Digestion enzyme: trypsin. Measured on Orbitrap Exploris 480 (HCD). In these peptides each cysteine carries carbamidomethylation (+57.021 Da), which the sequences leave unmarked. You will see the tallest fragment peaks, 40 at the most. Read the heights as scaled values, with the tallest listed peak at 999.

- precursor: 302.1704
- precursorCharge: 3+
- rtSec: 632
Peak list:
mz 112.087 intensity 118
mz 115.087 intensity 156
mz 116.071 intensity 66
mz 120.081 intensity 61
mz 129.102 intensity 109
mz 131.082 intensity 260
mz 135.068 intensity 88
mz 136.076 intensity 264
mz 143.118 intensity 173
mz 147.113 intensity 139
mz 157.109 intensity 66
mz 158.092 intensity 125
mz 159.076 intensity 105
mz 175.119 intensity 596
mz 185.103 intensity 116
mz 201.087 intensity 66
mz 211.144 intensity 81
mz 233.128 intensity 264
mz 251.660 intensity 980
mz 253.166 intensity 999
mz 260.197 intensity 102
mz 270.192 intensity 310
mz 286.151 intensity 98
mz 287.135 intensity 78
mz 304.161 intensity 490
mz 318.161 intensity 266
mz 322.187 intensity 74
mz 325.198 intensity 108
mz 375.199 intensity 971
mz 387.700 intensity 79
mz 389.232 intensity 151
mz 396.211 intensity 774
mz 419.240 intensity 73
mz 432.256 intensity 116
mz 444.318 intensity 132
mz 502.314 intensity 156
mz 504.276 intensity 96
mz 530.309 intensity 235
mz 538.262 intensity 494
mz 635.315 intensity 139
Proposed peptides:
  LRPYAER - almost certain
Mods: none; Formula: C40H65N13O11; Monoisotopic mass: 903.4926 Da; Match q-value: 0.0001; Observed mass: 903.489 Da; Stretches of unproven order: none
Matched peaks: R-NH3 immonium (112.087); Y immonium (136.076); y1-H2O (157.109); y1-NH3 (158.092); y1 (175.119); internal AE (201.087); b2-NH3 (253.166); b2 (270.192); y2-H2O (286.151); y2-NH3 (287.135); y2 (304.161); y5²⁺ (318.161); y3 (375.199); y6-NH3²⁺ (387.700); y6²⁺ (396.211); a4 (502.314); b4 (530.309); y4 (538.262); y5 (635.315)